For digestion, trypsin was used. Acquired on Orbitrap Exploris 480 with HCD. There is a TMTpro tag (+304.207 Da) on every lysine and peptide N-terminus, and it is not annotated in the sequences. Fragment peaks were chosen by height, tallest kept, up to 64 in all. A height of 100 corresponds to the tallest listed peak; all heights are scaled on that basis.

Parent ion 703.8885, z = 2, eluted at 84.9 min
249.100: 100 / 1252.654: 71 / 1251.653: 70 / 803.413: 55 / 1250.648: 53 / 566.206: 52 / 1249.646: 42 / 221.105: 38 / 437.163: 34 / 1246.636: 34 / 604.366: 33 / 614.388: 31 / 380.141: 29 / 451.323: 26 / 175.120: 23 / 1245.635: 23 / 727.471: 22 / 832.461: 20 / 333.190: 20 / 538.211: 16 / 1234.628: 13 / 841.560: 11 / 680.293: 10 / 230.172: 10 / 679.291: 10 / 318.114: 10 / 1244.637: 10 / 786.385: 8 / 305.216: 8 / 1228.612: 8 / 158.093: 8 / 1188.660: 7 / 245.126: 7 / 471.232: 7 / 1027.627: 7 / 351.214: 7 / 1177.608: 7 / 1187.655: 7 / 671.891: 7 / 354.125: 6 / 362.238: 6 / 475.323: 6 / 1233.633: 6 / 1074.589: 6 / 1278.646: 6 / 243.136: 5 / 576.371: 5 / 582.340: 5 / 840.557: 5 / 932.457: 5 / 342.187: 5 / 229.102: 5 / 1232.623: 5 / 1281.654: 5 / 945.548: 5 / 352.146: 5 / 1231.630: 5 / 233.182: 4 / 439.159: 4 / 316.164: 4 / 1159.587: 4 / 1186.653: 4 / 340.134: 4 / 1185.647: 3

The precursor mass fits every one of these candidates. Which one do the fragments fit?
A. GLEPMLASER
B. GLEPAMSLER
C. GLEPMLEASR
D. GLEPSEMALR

Choose C, GLEPMLEASR.

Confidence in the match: 99%
Assignments: y1 175.120; y3 333.190; y7 803.413; y8 932.457; b1 362.238; b2 475.323; b3 604.366; b5 832.461; b6 945.548; b7 1074.589; y1-NH3 158.093; y2-NH3 245.126; y3-NH3 316.164; y7-NH3 786.385; a3 576.371; cleaved tag 305.216